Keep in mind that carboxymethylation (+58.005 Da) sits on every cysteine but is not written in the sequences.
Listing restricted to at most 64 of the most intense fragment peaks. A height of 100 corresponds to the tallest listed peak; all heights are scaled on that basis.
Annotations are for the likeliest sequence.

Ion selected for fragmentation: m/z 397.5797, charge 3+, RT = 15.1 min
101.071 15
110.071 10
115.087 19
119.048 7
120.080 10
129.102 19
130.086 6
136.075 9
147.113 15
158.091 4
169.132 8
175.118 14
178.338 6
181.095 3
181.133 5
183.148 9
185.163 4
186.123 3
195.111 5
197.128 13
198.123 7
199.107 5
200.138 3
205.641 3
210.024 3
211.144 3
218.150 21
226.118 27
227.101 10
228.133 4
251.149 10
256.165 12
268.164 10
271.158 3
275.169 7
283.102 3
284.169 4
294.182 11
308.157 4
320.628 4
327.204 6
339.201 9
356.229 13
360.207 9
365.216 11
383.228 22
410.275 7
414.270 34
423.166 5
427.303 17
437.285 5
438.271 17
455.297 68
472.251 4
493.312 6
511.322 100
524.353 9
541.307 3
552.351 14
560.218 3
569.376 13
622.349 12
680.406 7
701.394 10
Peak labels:
* 147.11 = y1
* 218.15 = y2
* 414.27 = y4
* 511.32 = y5
* 256.17 = y5++
* 356.23 = b3
* 455.30 = b4
* 552.35 = b5
* 680.41 = b6
* 129.10 = y1-H2O
* 130.09 = y1-NH3
* 200.14 = y2-H2O
* 622.35 = y6-NH3
* 360.21 = y7-NH3++
* 339.20 = b3-NH3
* 437.29 = b4-H2O
* 438.27 = b4-NH3
* 268.16 = b5-NH3++
* 427.30 = a4
* 524.35 = a5
* 169.13 = internal-VP-CO
* 195.11 = internal-PP
* 197.13 = internal-VP
* 198.12 = internal-PQ-CO
* 226.12 = internal-PQ
* 228.13 = internal-LN
* 294.18 = internal-PPV
* 327.20 = internal-LNV
* 365.22 = internal-PPVA
* 101.07 = imm(Q)
Peptide matches: {"KLNVPQPPVAK": 0.99}
PTMs: none; Molecular formula: C55H95N15O14; Theoretical neutral mass: 1189.7183 Da; Mass error: -0.9 ppm; Matched intensity: 68%; Cleavages seen: 7 of 10; Stretches of unproven order: K1-N3, P8-V9

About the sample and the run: Species: Homo sapiens. Hypotonic sperm lysis, reduction/alkylation, HCl acid extraction and TCA precipitation of protamines; SDS-PAGE protamine 1/2 bands digested with trypsin, chymotrypsin or elastase; nanoLC C18 30 min gradient, Orbitrap Fusion Lumos data-dependent MS/MS. The sample: material: sperm; extract: acid-extracted protamines, gel bands of protamine 1 and 2. Digestion was done with trypsin. Acquisition instrument: Orbitrap Fusion Lumos.